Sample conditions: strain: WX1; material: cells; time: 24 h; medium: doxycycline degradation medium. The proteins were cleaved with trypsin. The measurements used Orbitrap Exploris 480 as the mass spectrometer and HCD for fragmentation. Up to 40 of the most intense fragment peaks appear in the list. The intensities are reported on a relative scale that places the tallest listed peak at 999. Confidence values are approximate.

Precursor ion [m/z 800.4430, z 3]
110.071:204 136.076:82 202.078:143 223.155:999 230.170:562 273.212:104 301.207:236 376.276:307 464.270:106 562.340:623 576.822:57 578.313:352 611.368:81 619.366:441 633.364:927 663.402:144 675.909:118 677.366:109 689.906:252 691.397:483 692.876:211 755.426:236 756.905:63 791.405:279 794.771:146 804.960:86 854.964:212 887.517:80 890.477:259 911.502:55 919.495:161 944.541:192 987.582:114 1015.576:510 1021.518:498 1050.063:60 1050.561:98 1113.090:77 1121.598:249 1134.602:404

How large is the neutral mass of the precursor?
It is 2398.307 Da, since (m/z − 1.00728) × 3 gives that value.

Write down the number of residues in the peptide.
18 residues.

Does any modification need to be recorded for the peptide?
The answer is yes: a TMT 6/10/11-plex tag on the N-terminus and a TMT 6/10/11-plex tag on K17.

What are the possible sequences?
[TMT6plex]-AYNLPVGAHLMVNDGEK[TMT6plex]I, firm

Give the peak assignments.
110.071 = immonium H; 136.076 = immonium Y; 230.170 = whole tag; 273.212 = a1; 301.207 = b1; 464.270 = b2; 576.822 = b9^2+; 578.313 = b3; 633.364 = b10^2+; 663.402 = a4; 691.397 = b4; 692.876 = y10^2+; 756.905 = y12^2+; 794.771 = precursor-NH3^3+; 854.964 = y14^2+; 887.517 = b6; 911.502 = y15^2+; 944.541 = b7; 987.582 = a8; 1015.576 = b8; 1050.063 = y17^2+; 1050.561 = y17^2+ M+1; 1134.602 = y8

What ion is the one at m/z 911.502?
At m/z 911.502: y15^2+, corresponding to the last 15 residues (LPVGAHLMVNDGEKI), charge 2+.